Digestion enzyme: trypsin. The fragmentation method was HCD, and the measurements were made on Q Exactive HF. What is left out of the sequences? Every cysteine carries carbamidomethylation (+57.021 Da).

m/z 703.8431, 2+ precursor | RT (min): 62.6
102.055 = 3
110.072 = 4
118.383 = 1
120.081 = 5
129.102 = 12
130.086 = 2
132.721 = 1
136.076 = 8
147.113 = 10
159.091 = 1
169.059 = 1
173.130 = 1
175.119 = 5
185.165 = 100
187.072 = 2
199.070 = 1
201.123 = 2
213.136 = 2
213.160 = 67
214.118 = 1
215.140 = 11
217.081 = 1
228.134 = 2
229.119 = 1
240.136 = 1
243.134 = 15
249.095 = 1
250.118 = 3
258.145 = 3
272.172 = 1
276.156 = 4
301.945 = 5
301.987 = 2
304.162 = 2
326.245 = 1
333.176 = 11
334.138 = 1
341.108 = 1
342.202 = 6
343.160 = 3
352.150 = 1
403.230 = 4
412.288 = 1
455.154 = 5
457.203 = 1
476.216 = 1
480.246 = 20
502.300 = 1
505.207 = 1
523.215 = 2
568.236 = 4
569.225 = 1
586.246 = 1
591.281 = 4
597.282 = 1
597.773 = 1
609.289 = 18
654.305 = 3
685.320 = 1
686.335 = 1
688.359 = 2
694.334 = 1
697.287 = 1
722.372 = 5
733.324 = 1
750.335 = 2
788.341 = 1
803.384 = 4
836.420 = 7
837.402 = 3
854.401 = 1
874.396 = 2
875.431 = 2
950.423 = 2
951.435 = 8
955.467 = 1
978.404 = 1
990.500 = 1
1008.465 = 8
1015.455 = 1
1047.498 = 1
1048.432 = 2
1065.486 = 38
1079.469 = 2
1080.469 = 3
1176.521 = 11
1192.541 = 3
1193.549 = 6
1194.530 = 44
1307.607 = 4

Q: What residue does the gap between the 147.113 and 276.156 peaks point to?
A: Here the gap is 129.043, a match for glutamate (E) with its residue mass of 129.043.

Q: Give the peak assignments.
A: 147.113 y1, 276.156 y2, 333.176 y3, 480.246 y4, 609.289 y5, 722.372 y6, 836.420 y7, 951.435 y8, 1008.465 y9, 1065.486 y10, 1194.530 y11, 597.773 y11^2, 1307.607 y12, 654.305 y12^2, 213.160 b2, 342.202 b3, 685.320 b7, 129.102 y1-H2O, 130.086 y1-NH3, 258.145 y2-H2O, 591.281 y5-H2O, 1176.521 y11-H2O, 185.165 a2, 169.059 int EG-H2O, 187.072 int EG, 215.140 int LE-CO, 228.134 int NI, 243.134 int LE, 334.138 int EFG, 343.160 int DNI, 102.055 Imm-E, 120.081 Imm-F

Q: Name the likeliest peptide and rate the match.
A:
  VLEGGDNIEFGEK (99%)

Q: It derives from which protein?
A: Protein IQ-DOMAIN 28 (IQD28, Q8GZ87), residues 473 to 485; it is shared, with other genes numbering 3.

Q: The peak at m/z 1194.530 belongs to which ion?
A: The peak at m/z 1194.530 belongs to y11, i.e. the last 11 residues (EGGDNIEFGEK), charge 1+.